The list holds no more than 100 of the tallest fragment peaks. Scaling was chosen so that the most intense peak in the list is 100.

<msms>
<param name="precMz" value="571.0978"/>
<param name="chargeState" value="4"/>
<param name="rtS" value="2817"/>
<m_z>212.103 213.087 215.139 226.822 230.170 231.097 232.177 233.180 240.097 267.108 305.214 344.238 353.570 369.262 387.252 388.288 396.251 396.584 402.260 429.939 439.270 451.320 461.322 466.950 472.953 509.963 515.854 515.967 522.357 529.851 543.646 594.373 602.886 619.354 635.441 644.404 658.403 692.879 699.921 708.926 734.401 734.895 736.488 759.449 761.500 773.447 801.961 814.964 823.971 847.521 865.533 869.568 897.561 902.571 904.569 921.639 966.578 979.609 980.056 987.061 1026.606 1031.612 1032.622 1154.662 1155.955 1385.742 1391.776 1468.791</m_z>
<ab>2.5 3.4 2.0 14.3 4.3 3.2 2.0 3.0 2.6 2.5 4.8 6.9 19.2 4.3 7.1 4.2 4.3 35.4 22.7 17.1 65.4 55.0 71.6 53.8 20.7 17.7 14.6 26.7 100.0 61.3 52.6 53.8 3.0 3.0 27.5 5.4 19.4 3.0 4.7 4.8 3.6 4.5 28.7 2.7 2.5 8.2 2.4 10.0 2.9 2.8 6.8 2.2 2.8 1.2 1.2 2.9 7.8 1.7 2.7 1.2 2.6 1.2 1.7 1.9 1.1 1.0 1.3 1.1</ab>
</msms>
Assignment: [TMTpro]-K[TMTpro]LAHEQTETLAK[TMTpro], 0.99
PTMs: a TMTpro tag on the N-terminus, a TMTpro tag on K1 and a TMTpro tag on K12
Matched intensity: 70%
Bond coverage: 10 of 11
Source protein: Putative amidase (Bd2708, Q6MJR1)
Position in protein: 54-65
Taxon: Bdellovibrio bacteriovorus
Observed mass: 2280.362 Da
Order not shown by the fragments: L2-A3
Annotated peaks: TE-H2O internal 213.087, TL internal 215.139, TE internal 231.097, HE internal 267.108, whole tag 305.214, b4(3+) 353.570, b1(2+) 369.262, b5(3+) 396.584, b6(3+) 439.270, y1 451.320, b3(2+) 461.322, b7(3+) 472.953, b8(3+) 515.967, y2 522.357, b4(2+) 529.851, b5(2+) 594.373, y3 635.441, b6(2+) 658.403, b7-H2O(2+) 699.921, b7(2+) 708.926, y4 736.488, b8(2+) 773.447, b9-H2O(2+) 814.964, b9(2+) 823.971, y5-H2O 847.521, y5 865.533, b3 921.639, y6 966.578

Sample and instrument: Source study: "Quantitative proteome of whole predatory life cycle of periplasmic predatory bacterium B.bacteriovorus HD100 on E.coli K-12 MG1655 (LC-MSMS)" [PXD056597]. In terms of species, the sample is from Bdellovibrio bacteriovorus HD100. Proteins were digested with trypsin. The instrument in this experiment was Orbitrap Fusion Lumos.